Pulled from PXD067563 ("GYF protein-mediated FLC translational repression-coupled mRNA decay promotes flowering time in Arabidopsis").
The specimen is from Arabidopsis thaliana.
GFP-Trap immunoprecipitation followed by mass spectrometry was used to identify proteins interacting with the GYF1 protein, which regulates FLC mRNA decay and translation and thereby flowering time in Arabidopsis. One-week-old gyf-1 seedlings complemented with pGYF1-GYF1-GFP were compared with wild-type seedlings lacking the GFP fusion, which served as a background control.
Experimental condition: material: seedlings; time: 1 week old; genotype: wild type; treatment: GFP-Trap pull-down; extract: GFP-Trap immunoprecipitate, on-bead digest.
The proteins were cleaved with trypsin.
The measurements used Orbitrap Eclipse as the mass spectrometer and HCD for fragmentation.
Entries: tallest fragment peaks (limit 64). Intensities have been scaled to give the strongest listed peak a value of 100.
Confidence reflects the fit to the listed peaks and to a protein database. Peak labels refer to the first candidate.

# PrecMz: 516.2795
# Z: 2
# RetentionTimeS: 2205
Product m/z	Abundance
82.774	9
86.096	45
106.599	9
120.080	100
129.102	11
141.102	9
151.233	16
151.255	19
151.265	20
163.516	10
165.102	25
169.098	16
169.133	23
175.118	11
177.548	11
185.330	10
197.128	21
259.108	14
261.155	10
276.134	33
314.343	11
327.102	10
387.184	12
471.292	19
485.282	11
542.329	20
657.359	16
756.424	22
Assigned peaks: 261.155 = y2, 471.292 = y4, 542.329 = y5, 657.359 = y6, 756.424 = y7, 276.134 = b2, 129.102 = y1-H2O, 259.108 = b2-NH3, 141.102 = internal AP-CO, 169.098 = internal AP, 86.096 = imm L/I, 120.080 = imm F
Likeliest peptide: FQVDAPLNK (prob. 99%)
Modifications: none
Chemical formula: C47H74N12O14
Bonds covered: 5 of 8
Protein match: 12-oxophytodienoate reductase 1 (OPR1, Q8LAH7)
Species: Arabidopsis thaliana